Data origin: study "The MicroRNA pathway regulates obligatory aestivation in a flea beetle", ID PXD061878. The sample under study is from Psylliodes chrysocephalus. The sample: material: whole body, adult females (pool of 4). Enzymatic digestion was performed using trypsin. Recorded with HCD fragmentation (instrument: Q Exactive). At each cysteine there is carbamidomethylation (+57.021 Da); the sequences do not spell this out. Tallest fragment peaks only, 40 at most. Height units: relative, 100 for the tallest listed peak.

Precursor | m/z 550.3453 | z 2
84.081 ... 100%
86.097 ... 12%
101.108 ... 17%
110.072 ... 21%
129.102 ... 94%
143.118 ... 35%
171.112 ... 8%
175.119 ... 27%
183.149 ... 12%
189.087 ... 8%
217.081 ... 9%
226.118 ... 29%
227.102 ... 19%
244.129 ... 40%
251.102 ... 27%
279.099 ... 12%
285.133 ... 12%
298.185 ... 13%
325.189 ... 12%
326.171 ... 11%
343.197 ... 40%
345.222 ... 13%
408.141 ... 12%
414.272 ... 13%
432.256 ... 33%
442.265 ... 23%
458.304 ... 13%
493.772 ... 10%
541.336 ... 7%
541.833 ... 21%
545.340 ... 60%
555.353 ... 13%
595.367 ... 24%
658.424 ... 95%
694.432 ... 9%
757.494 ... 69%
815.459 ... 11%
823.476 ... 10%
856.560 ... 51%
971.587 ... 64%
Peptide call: KDVVIISAVR [almost certain]
Modifications: none | Precursor error: -0.0 ppm | Explained intensity: 73% | Backbone bonds with an ion: 8 of 9
Explained peaks: {"y1": 175.119, "y3": 345.222, "y4": 432.256, "y5": 545.340, "y6": 658.424, "y7": 757.494, "y8": 856.560, "y9": 971.587, "b2": 244.129, "b3": 343.197, "b4": 442.265, "b5": 555.353, "b2-H2O": 226.118, "b2-NH3": 227.102, "b3-H2O": 325.189, "b3-NH3": 326.171, "a1": 101.108, "a4": 414.272, "p-H2O²⁺": 541.336, "p-NH3²⁺": 541.833, "internal-AV-CO": 143.118, "internal-AV": 171.112, "imm K-NH3": 84.081, "imm L/I": 86.097}
Likely also present: DYEVHIVAR, charge 2, m/z 551.29; its peaks: b2 279.099, b3 408.141, y5 595.367, y6 694.432, y7 823.476